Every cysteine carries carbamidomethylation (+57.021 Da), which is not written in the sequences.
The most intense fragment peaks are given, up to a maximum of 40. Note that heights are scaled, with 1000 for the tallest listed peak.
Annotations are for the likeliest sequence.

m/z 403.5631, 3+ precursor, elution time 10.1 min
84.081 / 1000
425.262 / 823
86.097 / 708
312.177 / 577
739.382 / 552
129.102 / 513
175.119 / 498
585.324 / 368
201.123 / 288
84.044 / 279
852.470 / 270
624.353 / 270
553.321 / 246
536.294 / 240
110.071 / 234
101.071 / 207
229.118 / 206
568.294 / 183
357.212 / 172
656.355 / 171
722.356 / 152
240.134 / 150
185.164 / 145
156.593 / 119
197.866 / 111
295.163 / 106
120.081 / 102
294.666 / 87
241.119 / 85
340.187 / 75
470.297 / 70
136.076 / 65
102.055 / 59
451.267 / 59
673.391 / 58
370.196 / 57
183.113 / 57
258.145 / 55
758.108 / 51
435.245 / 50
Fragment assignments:
84.044 → E-18 immonium
84.081 → K-17 immonium
86.097 → L/I immonium
101.071 → Q immonium
102.055 → E immonium
110.071 → H immonium
156.593 → y(2)^2+
175.119 → y(1)
201.123 → internal-EV-28
229.118 → internal-EV
240.134 → b(2)-18
241.119 → b(2)-17
258.145 → b(2)
312.177 → y(2)
340.187 → b(3)-17
357.212 → b(3)
370.196 → y(6)^2+
425.262 → y(3)
470.297 → b(4)
536.294 → y(4)-17
553.321 → y(4)
568.294 → b(5)-17
585.324 → b(5)
624.353 → y(5)
656.355 → b(6)
722.356 → y(6)-17
739.382 → y(6)
852.470 → y(7)
Possible sequences:
1) KEVIDAQLHR (confident)
Mods: none | Elemental formula: C52H89N17O16 | Monoisotopic mass: 1207.6673 Da | Error: +0.1 ppm | Share of listed intensity explained: 85% | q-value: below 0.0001 | Protein: Reticulon-like protein (SMACR_00989, A0A8S8ZN34) | Species: Sordaria macrospora

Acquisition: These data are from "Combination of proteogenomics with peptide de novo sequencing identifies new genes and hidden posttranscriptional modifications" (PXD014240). Species of origin: Sordaria macrospora. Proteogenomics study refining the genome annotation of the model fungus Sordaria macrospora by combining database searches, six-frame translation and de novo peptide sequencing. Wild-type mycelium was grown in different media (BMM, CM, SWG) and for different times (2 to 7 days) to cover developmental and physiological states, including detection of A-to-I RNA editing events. Sample details: strain: R19027 (wild type); genotype: wild type; genome: PRJNA391581; material: mycelium; time: 7 days; medium: BMM liquid medium; method: trypsin digestion, pH 8. Peptides were generated by digestion with trypsin.